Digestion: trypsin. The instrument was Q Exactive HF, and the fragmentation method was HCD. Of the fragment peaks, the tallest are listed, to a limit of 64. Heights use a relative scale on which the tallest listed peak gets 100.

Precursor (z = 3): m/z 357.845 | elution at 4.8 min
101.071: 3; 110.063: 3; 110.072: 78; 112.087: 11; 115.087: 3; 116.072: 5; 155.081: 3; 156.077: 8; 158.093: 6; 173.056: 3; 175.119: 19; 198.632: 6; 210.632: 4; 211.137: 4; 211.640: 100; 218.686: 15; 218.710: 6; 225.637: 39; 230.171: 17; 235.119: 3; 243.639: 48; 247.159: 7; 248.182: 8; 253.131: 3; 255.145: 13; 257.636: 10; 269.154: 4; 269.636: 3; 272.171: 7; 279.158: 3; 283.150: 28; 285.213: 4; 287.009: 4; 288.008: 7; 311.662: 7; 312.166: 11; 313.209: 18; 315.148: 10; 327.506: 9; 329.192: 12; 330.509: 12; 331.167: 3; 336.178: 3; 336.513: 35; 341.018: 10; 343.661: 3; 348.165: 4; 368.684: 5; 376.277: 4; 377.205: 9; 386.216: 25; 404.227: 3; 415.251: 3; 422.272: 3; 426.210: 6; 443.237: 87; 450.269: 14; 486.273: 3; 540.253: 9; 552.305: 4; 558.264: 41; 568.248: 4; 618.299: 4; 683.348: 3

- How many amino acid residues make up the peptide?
  8 residues.

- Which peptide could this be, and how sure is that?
  (+229.16)-M(+15.99)HDGGGPR (secure, 99%)

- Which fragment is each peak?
  imm. H at 110.072; imm. R-NH3 at 112.087; int. GP at 155.081; y1-NH3 at 158.093; int. DG at 173.056; y1 at 175.119; tag ion at 230.171; y2-NH3 at 255.145; b2(2+) at 257.636; y2 at 272.171; y3-NH3 at 312.166; b3(2+) at 315.148; y3 at 329.192; precursor-CH4SO(3+) at 336.513; b4(2+) at 343.661; y7(2+) at 348.165; b1 at 377.205; y4 at 386.216; y5-NH3 at 426.210; y5 at 443.237; b2-CH4SO at 450.269; a2 at 486.273; y6-H2O at 540.253; y6 at 558.264

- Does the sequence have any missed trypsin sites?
  Zero.

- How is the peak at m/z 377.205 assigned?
  The ion at m/z 377.205 is b1, corresponding to the first residue (M), charge 1+.

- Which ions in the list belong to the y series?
  y1, y2, y3, y4, y5, y6 and y7.

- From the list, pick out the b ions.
  b1, b2, b3 and b4.